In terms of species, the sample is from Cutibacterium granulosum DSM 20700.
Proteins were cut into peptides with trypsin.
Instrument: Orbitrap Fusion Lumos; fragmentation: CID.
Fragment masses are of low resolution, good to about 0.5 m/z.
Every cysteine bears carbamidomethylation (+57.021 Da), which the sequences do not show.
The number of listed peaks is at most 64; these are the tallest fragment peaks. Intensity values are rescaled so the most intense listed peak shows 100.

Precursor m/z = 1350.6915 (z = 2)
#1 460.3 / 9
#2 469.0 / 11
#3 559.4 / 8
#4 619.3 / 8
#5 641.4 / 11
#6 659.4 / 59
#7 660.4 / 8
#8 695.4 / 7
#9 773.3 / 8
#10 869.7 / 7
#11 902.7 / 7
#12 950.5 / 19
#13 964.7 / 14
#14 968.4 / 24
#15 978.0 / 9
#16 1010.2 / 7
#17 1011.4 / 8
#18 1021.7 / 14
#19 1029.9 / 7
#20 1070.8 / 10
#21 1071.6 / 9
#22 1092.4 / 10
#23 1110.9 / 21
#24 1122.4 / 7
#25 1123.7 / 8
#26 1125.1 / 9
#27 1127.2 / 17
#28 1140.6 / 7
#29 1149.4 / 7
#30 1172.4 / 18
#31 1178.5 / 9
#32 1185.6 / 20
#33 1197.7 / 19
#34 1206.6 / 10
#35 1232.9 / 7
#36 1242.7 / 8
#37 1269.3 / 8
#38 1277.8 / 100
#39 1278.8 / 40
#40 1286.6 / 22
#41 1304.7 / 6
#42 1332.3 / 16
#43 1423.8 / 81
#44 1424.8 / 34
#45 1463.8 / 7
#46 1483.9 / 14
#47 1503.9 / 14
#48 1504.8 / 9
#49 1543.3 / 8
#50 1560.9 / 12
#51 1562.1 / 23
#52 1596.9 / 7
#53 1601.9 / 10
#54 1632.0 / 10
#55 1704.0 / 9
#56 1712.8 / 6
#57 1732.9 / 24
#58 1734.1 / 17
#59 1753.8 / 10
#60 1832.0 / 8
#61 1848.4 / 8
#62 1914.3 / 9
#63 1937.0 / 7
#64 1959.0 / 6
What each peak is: {"460.3": "y4", "559.4": "y5 +V", "1110.9": "y11", "1197.7": "y12 +S", "1423.8": "y14 +PE", "1560.9": "y15 +H", "1632.0": "y16 +A", "1732.9": "y17 +T", "1832.0": "y18 +V", "1021.7": "y20(2+) +PI", "1172.4": "y23(2+) +EGD", "1286.6": "y26(2+) +GGD", "659.4": "b7", "869.7": "b9 +PI", "968.4": "b10 +V", "1140.6": "b12 +TA", "1503.9": "b15 +HPE", "1185.6": "b24(2+)", "641.4": "b7-H2O", "950.5": "b10-H2O", "1123.7": "b12-NH3", "1277.8": "b13 or b26(2+)", "660.4": "b7 iso1", "1424.8": "y14 iso1", "1504.8": "b15 iso1", "1734.1": "y17 iso1"}
Top hit: KGGDEGDPIVTAHPESPAAQAIVELAK
Probability correct: 90%
Other contenders: none close
Chemical formula: C117H190N32O41; Share of listed intensity explained: 60%; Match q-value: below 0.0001; Neutral mass: 2699.368 Da; Residues whose order the peaks leave open: G2-D4, E5-D7, P8-I9, P14-E15, P17-I22, L25-K27